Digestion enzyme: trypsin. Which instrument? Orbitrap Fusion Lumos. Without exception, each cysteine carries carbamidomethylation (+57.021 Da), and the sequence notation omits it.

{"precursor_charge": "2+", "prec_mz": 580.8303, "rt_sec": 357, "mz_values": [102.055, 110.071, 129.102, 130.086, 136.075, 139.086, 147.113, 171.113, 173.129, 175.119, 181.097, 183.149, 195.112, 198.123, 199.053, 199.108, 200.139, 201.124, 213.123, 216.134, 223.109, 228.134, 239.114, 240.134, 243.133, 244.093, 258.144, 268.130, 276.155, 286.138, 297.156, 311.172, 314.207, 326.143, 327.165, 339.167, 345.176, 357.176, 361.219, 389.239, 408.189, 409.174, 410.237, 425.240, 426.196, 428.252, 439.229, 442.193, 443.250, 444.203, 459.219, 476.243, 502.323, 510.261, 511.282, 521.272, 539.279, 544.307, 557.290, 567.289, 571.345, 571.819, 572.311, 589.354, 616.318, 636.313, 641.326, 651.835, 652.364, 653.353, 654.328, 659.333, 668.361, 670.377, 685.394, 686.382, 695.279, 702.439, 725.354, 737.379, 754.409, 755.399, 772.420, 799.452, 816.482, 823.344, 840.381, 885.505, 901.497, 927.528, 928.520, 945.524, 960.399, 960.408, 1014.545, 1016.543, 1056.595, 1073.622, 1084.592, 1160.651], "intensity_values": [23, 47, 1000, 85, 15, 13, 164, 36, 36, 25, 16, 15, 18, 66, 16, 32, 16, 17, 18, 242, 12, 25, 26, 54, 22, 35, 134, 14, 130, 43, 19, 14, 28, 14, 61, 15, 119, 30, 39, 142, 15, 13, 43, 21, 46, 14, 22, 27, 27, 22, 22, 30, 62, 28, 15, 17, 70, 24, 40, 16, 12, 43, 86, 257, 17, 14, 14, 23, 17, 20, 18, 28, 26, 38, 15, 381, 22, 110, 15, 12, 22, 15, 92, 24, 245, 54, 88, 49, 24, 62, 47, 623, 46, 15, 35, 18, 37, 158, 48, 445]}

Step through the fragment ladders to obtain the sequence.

For the precursor at m/z 580.8303 in charge state 2+, the neutral mass is 1159.646 Da.

y ladder, read from the C-terminal end, beginning with water plus a proton (19.018):
y1 147.113: +128.095 = K
y2 276.155: +129.042 = E
y3 389.239: +113.084 = L/I
y4 502.323: +113.084 = L/I
y5 589.354: +87.031 = S
y6 702.439: +113.085 = L/I
y7 816.482: +114.043 = N
y8 945.524: +129.042 = E
y9 1073.622: +128.098 = K
From: last y ion; to: whole peptide (MH+); difference: 87.03 = S

b ions in order from the N-terminus, measured from a proton (1.007):
b2 216.134: +215.127 = tentatively K + S, order unknown
b3 345.176: +129.042 = E
b4 459.219: +114.043 = N
b6 659.333: +200.114 = tentatively L/I + S, or T + V, order unknown
b7 772.420: +113.087 = L/I
b8 885.505: +113.085 = L/I
b9 1014.545: +129.040 = E
Mass difference, last b ion to MH+ minus H2O: 128.10 = K

The peptide SKENISLLEK is the match, with a theoretical mass of 1159.645 Da. The masses do not tell L from I, so that choice is not read from the ladders.

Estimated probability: 99%
Labelled peaks:
147.113 → y1
276.155 → y2
389.239 → y3
502.323 → y4
589.354 → y5
702.439 → y6
816.482 → y7
945.524 → y8
1073.622 → y9
216.134 → b2
345.176 → b3
459.219 → b4
659.333 → b6
772.420 → b7
885.505 → b8
443.250 → b8^2
1014.545 → b9
129.102 → y1-H2O
130.086 → y1-NH3
258.144 → y2-H2O
571.345 → y5-H2O
799.452 → y7-NH3
1056.595 → y9-NH3
198.123 → b2-H2O
199.108 → b2-NH3
327.165 → b3-H2O
442.193 → b4-NH3
641.326 → b6-H2O
754.409 → b7-H2O
755.399 → b7-NH3
571.819 → precursor-H2O^2
1160.651 → precursor
173.129 → int(IS-CO)
200.139 → int(NI-CO)
201.124 → int(IS)
228.134 → int(NI)
243.133 → int(LE)
244.093 → int(EN)
314.207 → int(ISL)
339.167 → int(ENI-H2O)
357.176 → int(ENI)
428.252 → int(NISL)
102.055 → Imm-E